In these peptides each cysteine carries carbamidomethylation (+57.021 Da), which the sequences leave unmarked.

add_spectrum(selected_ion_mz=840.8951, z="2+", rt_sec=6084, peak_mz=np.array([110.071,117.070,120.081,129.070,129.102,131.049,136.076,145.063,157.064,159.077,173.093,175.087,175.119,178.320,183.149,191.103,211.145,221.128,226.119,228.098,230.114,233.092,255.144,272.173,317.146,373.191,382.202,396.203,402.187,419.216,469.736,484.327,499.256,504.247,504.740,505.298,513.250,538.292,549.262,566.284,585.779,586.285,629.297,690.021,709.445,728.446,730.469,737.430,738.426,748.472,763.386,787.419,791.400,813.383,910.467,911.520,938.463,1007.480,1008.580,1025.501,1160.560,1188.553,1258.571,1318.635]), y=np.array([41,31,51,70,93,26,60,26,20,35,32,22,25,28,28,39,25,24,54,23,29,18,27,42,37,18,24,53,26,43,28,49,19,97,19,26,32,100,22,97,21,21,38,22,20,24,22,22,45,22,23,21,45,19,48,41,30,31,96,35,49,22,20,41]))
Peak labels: 191.103 is y2 +TA, 419.216 is b3 +[Formyl]-RPH, 566.284 is b4 +F, 791.400 is b6 +PQ, 938.463 is b7 +F, 469.736 is b7++, 1025.501 is b8 +S, 513.250 is b8++, 1188.553 is b9 +Y, 173.093 is y2-H2O, 230.114 is y3-H2O, 317.146 is y4-H2O, 402.187 is b3-NH3, 549.262 is b4-NH3, 1007.480 is b8-H2O, 504.247 is b8-H2O++, 504.740 is b8-NH3++, 585.779 is b9-H2O++, 1258.571 is b10-NH3, 629.297 is b10-H2O++, 538.292 is a4, 910.467 is a7, 1160.560 is a9, 110.071 is immonium H, 120.081 is immonium F, 136.076 is immonium Y, 586.285 is b9-H2O++ isotope
Candidate sequences:
1. [Formyl]-RPHFPQFSYSASGTA (probable, 85%)
Modifications: formylation on the N-terminus; Chemical formula: C76H105N21O23; Error: +3.8 ppm; Intensity explained: 48%; Cleavages seen: 7 of 14; Residues whose order the peaks leave open: R1-H3, P5-Q6, S10-G13, T14-A15

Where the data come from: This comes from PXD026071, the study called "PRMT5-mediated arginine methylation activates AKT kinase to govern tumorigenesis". The sample under study is from Homo sapiens. The sample: strain: HEK293T; material: cells; genotype: HA-AKT1 overexpression; time: 48 h post transfection; extract: HA immunoprecipitation, AKT1 gel band. The protein sample was treated with trypsin for digestion. Spectra from Orbitrap Fusion Lumos, fragmentation method HCD.